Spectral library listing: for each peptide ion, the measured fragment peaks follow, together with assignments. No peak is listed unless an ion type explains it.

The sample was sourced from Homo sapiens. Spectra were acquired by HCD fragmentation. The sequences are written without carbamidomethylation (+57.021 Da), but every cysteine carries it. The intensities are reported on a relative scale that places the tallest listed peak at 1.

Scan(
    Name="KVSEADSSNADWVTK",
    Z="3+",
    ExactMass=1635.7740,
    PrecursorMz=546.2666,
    peakList={129.103: (1.000, "y1-18"), 130.087: (0.254, "y1-17"), 147.113: (0.340, "y1"), 157.061: (0.143, "SS-18 internal"), 158.093: (0.075, "NA-28 internal"), 159.092: (0.531, "immonium W"), 175.071: (0.071, "SS internal"), 185.056: (0.073, "DS-18 internal"), 186.088: (0.085, "NA internal"), 187.072: (0.134, "AD internal"), 189.088: (0.072, "SE-28 internal"), 201.124: (0.057, "VT internal"), 202.082: (0.118, "SN internal"), 203.067: (0.072, "DS internal"), 210.160: (0.054, "b2-18"), 217.082: (0.224, "SE internal"), 228.171: (0.152, "b2"), 230.150: (0.207, "y2-18"), 248.161: (0.900, "y2"), 288.120: (0.115, "SEA internal"), 302.114: (0.159, "DW internal"), 315.202: (0.096, "b3"), 347.230: (0.358, "y3"), 373.150: (0.099, "ADW internal"), 401.182: (0.053, "DWV internal"), 403.147: (0.156, "SEAD internal"), 426.238: (0.066, "b4-18"), 444.247: (0.220, "b4"), 487.287: (0.071, "a5"), 497.273: (0.130, "b5-18"), 515.284: (0.297, "b5"), 533.309: (0.620, "y4"), 612.301: (0.101, "b6-18"), 630.310: (0.584, "b6"), 648.336: (0.633, "y5"), 699.333: (0.216, "b7-18"), 717.345: (0.137, "b7"), 719.374: (0.546, "y6"), 786.361: (0.104, "b8-18"), 804.377: (0.066, "b8"), 816.391: (0.171, "y7-17"), 833.416: (0.288, "y7"), 903.423: (0.108, "y8-17"), 918.417: (0.089, "b9"), 920.455: (0.077, "y8")}
)
Confidence in the match: firm